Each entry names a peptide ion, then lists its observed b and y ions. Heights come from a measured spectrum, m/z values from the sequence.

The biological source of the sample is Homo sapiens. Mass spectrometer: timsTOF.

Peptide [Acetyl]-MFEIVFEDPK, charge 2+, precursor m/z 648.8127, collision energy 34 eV
- 244.166 : 76.7 <y2>
- 321.127 : 83.3 <b2>
- 450.169 : 75.0 <b3>
- 488.235 : 80.0 <y4>
- 563.253 : 85.8 <b4>
- 635.304 : 90.8 <y5>
- 734.372 : 99.2 <y6>
- 809.390 : 64.2 <b6>
- 847.456 : 100.0 <y7>
- 976.499 : 92.5 <y8>

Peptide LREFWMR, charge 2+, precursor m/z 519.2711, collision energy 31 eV
- 270.192 : 63.3 <b2>
- 306.159 : 30.4 <y2>
- 399.235 : 43.5 <b3>
- 492.239 : 37.3 <y3>
- 546.303 : 32.9 <b4>
- 639.307 : 100.0 <y4>
- 732.383 : 54.1 <b5>
- 768.350 : 36.0 <y5>
- 863.423 : 30.4 <b6>
- 924.451 : 45.3 <y6>

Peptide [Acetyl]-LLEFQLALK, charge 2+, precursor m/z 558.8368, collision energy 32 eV
- 269.186 : 35.9 <b2>
- 331.234 : 34.9 <y3>
- 398.229 : 48.4 <b3>
- 545.297 : 35.9 <b4>
- 572.377 : 42.2 <y5>
- 673.356 : 38.0 <b5>
- 719.445 : 56.2 <y6>
- 786.440 : 26.6 <b6>
- 848.488 : 100.0 <y7>
- 961.572 : 35.4 <y8>
- 970.561 : 33.9 <b8>

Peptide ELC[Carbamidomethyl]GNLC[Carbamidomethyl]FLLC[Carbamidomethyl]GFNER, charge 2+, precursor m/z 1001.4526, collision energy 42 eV
- 243.134 : 82.9 <b2>
- 304.162 : 42.8 <y2>
- 403.165 : 41.1 <b3>
- 418.204 : 87.5 <y3>
- 460.186 : 38.3 <b4>
- 565.273 : 53.1 <y4>
- 574.229 : 56.6 <b5>
- 622.294 : 88.6 <y5>
- 687.313 : 33.2 <b6>
- 782.325 : 52.6 <y6>
- 847.344 : 37.7 <b7>
- 895.409 : 100.0 <y7>
- 994.412 : 16.6 <b8>
- 1008.493 : 88.6 <y8>
- 1107.496 : 43.4 <b9>
- 1155.562 : 30.9 <y9>
- 1220.580 : 38.3 <b10>
- 1315.592 : 27.4 <y10>
- 1380.611 : 26.3 <b11>
- 1428.676 : 25.1 <y11>
- 1542.719 : 33.2 <y12>
- 1599.741 : 26.3 <y13>
- 1698.744 : 25.1 <b14>

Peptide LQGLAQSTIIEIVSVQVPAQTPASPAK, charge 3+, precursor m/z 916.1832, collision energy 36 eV
- 299.171 : 57.1 <b3>
- 400.219 : 52.5 <y8^2+>
- 412.255 : 59.1 <b4>
- 570.325 : 100.0 <y6>
- 740.412 : 80.8 <y15^2+>
- 1066.589 : 41.4 <y11>
- 1168.147 : 99.5 <y23^2+>
- 1224.689 : 42.9 <y24^2+>
- 1380.748 : 19.2 <y14>
- 1453.826 : 29.3 <b14>

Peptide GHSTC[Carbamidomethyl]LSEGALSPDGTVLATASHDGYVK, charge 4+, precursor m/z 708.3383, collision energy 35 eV
- 246.181 : 32.2 <y2>
- 272.103 : 58.3 <b5^2+>
- 282.120 : 57.1 <b3>
- 372.161 : 31.0 <b7^2+>
- 383.167 : 34.5 <b4>
- 409.245 : 31.0 <y3>
- 436.682 : 66.1 <b8^2+>
- 465.193 : 89.9 <b9^2+>
- 466.266 : 57.7 <y4>
- 489.238 : 66.1 <y9^2+>
- 500.711 : 26.2 <b10^2+>
- 543.198 : 43.5 <b5>
- 557.253 : 25.6 <b11^2+>
- 581.293 : 39.9 <y5>
- 581.299 : 62.5 <y11^2+>
- 630.833 : 83.9 <y12^2+>
- 656.282 : 73.8 <b6>
- 681.357 : 42.8 <y13^2+>
- 709.867 : 69.0 <y14^2+>
- 718.352 : 47.0 <y6>
- 743.314 : 42.3 <b7>
- 767.381 : 70.8 <y15^2+>
- 805.384 : 48.2 <y7>
- 815.907 : 100.0 <y16^2+>
- 859.423 : 77.4 <y17^2+>
- 872.357 : 31.5 <b8>
- 876.421 : 26.8 <y8>
- 915.965 : 75.0 <y18^2+>
- 929.378 : 47.0 <b9>
- 951.484 : 42.8 <y19^2+>
- 977.469 : 60.1 <y9>
- 979.995 : 50.6 <y20^2+>
- 1000.415 : 34.5 <b10>
- 1044.516 : 36.9 <y21^2+>
- 1048.506 : 23.8 <y10>
- 1113.499 : 57.7 <b11>
- 1161.590 : 49.4 <y11>
- 1200.531 : 13.7 <b12>
- 1224.589 : 26.2 <y24^2+>
- 1260.658 : 25.0 <y12>
- 1361.706 : 34.5 <y13>
- 1418.727 : 27.4 <y14>

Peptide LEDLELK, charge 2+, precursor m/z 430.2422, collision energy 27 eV
- 260.197 : 32.4 <y2>
- 358.161 : 91.3 <b3>
- 389.239 : 33.3 <y3>
- 471.245 : 44.8 <b4>
- 502.324 : 14.3 <y4>
- 600.288 : 23.4 <b5>
- 617.350 : 100.0 <y5>
- 746.393 : 41.4 <y6>